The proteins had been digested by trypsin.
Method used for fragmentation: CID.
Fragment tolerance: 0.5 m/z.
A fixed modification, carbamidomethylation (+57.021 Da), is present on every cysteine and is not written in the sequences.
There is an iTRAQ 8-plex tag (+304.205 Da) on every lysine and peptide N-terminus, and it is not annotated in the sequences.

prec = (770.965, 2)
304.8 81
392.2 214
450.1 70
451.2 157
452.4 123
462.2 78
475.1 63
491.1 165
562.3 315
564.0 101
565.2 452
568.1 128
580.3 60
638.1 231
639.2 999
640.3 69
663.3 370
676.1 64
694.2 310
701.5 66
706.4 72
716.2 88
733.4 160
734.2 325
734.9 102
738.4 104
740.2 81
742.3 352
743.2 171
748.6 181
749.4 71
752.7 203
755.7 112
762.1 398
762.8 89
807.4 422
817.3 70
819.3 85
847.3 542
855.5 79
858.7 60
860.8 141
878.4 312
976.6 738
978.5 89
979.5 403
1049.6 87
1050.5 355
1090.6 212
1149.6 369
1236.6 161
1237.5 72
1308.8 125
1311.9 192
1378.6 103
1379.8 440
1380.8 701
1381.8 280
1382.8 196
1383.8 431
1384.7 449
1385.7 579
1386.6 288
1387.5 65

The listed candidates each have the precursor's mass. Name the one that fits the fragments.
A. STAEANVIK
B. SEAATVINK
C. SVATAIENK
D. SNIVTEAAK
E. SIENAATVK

C, peptide SVATAIENK. Matches (b and y ions) = 7 for A, 9 for B, 16 for C, 6 for D and 6 for E.

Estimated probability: 99%
Labelled peaks:
mz,ion
392.2,b(1)
451.2,y(1)
491.1,b(2)
562.3,b(3)
565.2,y(2)
663.3,b(4)
676.1,y(3)-18
694.2,y(3)
706.4,a(5)
734.2,b(5)
762.1,p-18^2
762.8,p-17^2
807.4,y(4)
847.3,b(6)
878.4,y(5)
976.6,b(7)
979.5,y(6)
1050.5,y(7)
1090.6,b(8)
1149.6,y(8)